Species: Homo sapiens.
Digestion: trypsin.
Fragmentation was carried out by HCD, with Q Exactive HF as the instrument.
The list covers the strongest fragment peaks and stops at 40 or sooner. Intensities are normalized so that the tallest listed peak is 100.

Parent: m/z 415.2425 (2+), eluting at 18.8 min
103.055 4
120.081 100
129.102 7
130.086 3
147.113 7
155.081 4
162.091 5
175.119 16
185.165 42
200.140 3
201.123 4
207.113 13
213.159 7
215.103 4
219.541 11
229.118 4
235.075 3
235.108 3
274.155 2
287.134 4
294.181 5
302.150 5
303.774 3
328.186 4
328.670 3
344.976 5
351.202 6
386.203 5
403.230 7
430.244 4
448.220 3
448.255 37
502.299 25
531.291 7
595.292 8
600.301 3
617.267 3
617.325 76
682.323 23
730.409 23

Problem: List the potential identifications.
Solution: VLDVVER (0.99)

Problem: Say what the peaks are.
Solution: 175.119 is y1, 185.165 is a2, 201.123 is int LD-CO, 213.159 is b2, 215.103 is int DV, 229.118 is int LD, 287.134 is y2-NH3, 328.186 is b3, 386.203 is y3-NH3, 403.230 is y3, 502.299 is y4, 600.301 is y5-NH3, 617.325 is y5, 730.409 is y6
Looks chimeric with: FSM[Oxidation]PGFK/2 at m/z 415.20, with 147.113 is y1, 235.108 is b2, 294.181 is y2, 351.202 is y3, 448.255 is y4, 595.292 is y5, 682.323 is y6